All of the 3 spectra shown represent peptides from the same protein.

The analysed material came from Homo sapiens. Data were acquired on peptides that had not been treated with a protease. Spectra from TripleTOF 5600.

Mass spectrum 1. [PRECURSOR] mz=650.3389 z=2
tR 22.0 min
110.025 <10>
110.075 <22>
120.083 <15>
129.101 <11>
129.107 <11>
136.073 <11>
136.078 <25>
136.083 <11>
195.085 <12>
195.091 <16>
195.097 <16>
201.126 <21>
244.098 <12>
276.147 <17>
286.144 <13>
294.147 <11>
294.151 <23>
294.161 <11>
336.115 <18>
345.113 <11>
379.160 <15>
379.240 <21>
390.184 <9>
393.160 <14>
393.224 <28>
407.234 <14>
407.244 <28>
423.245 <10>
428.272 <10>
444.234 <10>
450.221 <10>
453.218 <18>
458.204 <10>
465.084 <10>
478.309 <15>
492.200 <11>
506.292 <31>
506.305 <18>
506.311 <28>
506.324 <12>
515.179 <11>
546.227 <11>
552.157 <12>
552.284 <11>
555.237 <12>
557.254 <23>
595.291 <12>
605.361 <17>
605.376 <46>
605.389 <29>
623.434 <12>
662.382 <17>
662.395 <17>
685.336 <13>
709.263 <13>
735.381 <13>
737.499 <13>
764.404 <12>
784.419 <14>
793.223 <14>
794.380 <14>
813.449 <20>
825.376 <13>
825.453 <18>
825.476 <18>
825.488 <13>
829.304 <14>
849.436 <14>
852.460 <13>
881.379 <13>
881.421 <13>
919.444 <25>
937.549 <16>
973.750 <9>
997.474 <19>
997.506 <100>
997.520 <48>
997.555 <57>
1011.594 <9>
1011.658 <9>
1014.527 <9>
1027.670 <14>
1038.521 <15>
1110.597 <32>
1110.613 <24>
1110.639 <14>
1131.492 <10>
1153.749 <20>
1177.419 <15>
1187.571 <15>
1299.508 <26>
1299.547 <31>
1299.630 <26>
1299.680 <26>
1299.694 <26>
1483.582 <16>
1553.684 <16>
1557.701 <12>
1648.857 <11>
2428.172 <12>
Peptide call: HGVLVVGYGDLNG
Probability correct: 99%
Close rivals: n/a
Annotated peaks:
ion	m/z
y8	794.380
b2	195.085
b3	294.161
b4	407.244
b5	506.311
b6	605.376
b7	662.395
b8	825.453
b10	997.506
b11	1110.597
y3-NH3	286.144
b3-H2O	276.147
Y immonium	136.078

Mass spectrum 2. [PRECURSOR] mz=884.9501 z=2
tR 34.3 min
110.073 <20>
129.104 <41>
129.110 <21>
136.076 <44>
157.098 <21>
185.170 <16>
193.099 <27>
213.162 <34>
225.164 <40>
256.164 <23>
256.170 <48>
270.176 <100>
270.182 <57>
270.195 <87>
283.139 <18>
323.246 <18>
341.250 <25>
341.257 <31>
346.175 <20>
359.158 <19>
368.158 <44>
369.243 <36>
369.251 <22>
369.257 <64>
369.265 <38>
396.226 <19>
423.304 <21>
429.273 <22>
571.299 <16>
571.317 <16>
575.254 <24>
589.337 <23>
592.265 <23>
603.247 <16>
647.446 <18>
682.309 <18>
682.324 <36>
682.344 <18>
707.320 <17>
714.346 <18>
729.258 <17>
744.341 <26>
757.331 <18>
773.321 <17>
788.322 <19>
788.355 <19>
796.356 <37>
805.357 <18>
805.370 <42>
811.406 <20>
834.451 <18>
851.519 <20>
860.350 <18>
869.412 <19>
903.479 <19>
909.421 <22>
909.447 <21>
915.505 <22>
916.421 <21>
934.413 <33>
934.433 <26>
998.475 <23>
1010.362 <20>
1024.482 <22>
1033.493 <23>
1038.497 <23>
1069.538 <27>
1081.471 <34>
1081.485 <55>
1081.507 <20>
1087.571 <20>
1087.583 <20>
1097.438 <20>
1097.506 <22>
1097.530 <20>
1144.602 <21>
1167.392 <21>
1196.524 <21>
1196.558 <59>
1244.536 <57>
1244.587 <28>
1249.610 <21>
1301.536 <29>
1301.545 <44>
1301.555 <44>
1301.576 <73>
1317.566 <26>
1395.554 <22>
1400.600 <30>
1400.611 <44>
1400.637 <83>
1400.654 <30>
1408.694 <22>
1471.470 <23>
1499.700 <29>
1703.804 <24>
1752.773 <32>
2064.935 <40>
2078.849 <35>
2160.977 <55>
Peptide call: GVLVVGYGDLNGKEYW
Probability correct: 99%
Close rivals: n/a
Annotated peaks:
ion	m/z
y2	368.158
y5	682.324
y6	796.356
y7	909.447
y8	1024.482
y9	1081.485
y10	1244.536
y11	1301.576
y12	1400.654
y13	1499.700
b2	157.098
b3	270.182
b4	369.251
b11	1087.583
b12	1144.602
a2	129.104
a4	341.257
int(VVG)	256.164
Y immonium	136.076

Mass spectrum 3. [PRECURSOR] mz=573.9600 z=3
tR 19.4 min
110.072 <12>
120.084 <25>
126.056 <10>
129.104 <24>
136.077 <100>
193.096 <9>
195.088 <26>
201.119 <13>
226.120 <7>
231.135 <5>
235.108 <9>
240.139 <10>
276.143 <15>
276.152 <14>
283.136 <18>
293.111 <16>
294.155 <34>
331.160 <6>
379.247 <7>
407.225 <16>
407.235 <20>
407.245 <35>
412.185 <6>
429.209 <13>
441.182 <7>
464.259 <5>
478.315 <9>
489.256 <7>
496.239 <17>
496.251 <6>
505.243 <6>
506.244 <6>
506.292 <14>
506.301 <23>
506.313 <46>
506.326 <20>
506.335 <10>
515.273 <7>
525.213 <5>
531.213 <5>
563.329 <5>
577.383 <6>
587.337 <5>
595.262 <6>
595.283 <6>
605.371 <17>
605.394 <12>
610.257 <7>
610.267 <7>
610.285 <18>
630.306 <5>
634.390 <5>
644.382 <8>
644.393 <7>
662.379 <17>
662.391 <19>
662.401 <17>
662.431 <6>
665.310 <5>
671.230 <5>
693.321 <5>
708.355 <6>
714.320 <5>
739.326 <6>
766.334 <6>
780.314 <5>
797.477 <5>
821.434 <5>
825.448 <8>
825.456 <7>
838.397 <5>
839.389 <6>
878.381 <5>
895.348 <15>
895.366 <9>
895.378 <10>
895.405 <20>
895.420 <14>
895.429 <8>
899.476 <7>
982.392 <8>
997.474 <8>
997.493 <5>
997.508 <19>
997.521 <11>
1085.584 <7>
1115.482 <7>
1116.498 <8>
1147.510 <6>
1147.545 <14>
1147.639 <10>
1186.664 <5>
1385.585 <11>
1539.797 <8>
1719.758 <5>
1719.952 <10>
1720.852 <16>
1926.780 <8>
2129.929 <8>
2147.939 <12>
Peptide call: HGVLVVGYGDLNGKEY
Probability correct: 99%
Close rivals: n/a
Annotated peaks:
ion	m/z
y4	496.239
y5	610.285
y7	838.397
y8	895.420
y10	1115.482
b2	195.088
b3	294.155
b4	407.245
b5	506.313
b6	605.371
b7	662.401
b8	825.456
b10	997.508
y2-H2O	293.111
y8-NH3	878.381
b3-H2O	276.143
b7-H2O	644.393
a4	379.247
a5	478.315
a6	577.383
int(NGKE)	429.209
H immonium	110.072
Y immonium	136.077

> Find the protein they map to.
Cathepsin S (CTSS, P25774).

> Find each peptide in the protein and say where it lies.
HGVLVVGYGDLNG (278-290), HGVLVVGYGDLNGKEY (278-293), GVLVVGYGDLNGKEYW (279-294).

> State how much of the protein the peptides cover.
Of the 331 residues in the protein, the peptides cover 17, or 5%.